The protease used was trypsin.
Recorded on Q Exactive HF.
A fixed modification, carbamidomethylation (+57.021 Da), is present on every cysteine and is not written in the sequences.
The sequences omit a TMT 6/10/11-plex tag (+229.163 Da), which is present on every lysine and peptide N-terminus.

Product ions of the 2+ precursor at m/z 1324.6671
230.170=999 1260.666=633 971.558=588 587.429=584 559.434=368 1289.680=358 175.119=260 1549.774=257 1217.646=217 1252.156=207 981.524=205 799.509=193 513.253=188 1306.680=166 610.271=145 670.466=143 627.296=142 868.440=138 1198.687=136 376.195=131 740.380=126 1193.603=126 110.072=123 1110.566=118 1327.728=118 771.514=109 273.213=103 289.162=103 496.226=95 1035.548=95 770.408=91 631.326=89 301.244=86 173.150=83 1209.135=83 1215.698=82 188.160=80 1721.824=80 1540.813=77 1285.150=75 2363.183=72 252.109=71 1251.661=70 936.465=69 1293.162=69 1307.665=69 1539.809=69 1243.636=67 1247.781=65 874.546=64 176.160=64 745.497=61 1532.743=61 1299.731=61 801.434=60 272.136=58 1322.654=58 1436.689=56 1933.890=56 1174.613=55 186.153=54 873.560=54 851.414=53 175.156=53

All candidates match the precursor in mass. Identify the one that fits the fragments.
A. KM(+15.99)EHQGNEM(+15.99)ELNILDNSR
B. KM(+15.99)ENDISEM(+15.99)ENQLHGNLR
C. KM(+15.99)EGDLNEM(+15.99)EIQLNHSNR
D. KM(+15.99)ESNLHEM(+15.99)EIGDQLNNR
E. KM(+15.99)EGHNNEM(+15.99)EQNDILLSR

C, namely KM(+15.99)EGDLNEM(+15.99)EIQLNHSNR. Per candidate, the matched b and y ions number 3 for A, 2 for B, 11 for C, 3 for D and 2 for E.

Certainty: secure
Labelled peaks: {"110.072": "Imm-H", "175.119": "y1", "230.170": "tag ion", "272.136": "y2-NH3", "289.162": "y2", "376.195": "y3", "496.226": "y4-NH3", "513.253": "y4", "559.434": "a1", "587.429": "b1", "610.271": "y5-NH3", "627.296": "y5", "670.466": "b2-CH4SO", "740.380": "y6", "799.509": "b3-CH4SO", "851.414": "y7-NH3", "868.440": "y7", "971.558": "b5-CH4SO", "981.524": "y8", "1035.548": "b5", "1110.566": "y9", "1193.603": "y10-CH4SO", "1198.687": "b7-CH4SO", "1322.654": "y11-CH4SO", "1327.728": "b8-CH4SO", "1436.689": "y12-CH4SO", "1549.774": "y13-CH4SO", "1721.824": "y15-CH4SO"}